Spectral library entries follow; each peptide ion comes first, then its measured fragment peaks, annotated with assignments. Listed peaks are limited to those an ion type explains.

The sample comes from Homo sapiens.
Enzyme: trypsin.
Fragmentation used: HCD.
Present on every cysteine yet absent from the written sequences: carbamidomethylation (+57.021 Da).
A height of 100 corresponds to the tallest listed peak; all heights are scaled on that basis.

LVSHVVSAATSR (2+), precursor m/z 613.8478
mz 110.07 h 11 label immonium H
mz 175.12 h 2 label y1
mz 185.17 h 19 label a2
mz 197.10 h 8 label internal SH-CO
mz 207.09 h 2 label internal SH-H2O
mz 209.14 h 7 label internal HV-CO
mz 213.16 h 8 label b2
mz 225.10 h 24 label internal SH
mz 237.13 h 11 label internal HV
mz 324.17 h 21 label internal VSH
mz 336.21 h 1 label internal HVV
mz 409.26 h 11 label a4
mz 419.24 h 4 label b4-H2O
mz 423.24 h 7 label internal VSHV
mz 434.24 h 7 label y4
mz 437.25 h 23 label b4
mz 464.26 h 24 label y9²⁺
mz 498.76 h 3 label y10-H2O²⁺
mz 505.28 h 7 label y5
mz 507.77 h 47 label y10²⁺
mz 536.32 h 22 label b5
mz 557.31 h 9 label y11²⁺
mz 592.31 h 36 label y6
mz 604.84 h 9 label precursor-H2O²⁺
mz 635.39 h 4 label b6
mz 691.38 h 100 label y7
mz 790.44 h 65 label y8
mz 927.51 h 7 label y9
mz 1014.53 h 26 label y10
How sure: 0.99

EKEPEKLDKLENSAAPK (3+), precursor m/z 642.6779
mz 102.06 h 7 label a1
mz 129.10 h 100 label y1-H2O
mz 130.09 h 7 label y1-NH3
mz 147.11 h 15 label y1
mz 199.11 h 6 label internal EP-CO
mz 202.08 h 3 label internal NS
mz 226.15 h 14 label y2-H2O
mz 227.10 h 9 label internal EP
mz 240.13 h 41 label b2-H2O
mz 244.13 h 3 label internal DK
mz 244.17 h 58 label y2
mz 258.15 h 8 label b2
mz 315.20 h 9 label y3
mz 355.20 h 6 label internal KEP
mz 369.18 h 17 label b3-H2O
mz 387.19 h 17 label b3
mz 473.27 h 3 label y5
mz 583.31 h 5 label internal PEKLD
mz 587.31 h 6 label y6
mz 636.68 h 5 label precursor-H2O³⁺
mz 657.38 h 5 label y12²⁺
mz 657.87 h 5 label y12²⁺ 13C
mz 698.35 h 3 label y7-H2O
mz 711.40 h 5 label internal PEKLDK
mz 716.36 h 11 label y7
mz 721.90 h 3 label y13²⁺
mz 770.42 h 14 label y14²⁺
mz 825.94 h 5 label y15-H2O²⁺
mz 826.44 h 7 label y15-H2O²⁺ 13C
mz 829.44 h 10 label y8
mz 951.48 h 3 label b8-H2O
mz 957.53 h 5 label y9
mz 1072.57 h 6 label y10
mz 1185.64 h 4 label y11
How sure: 0.99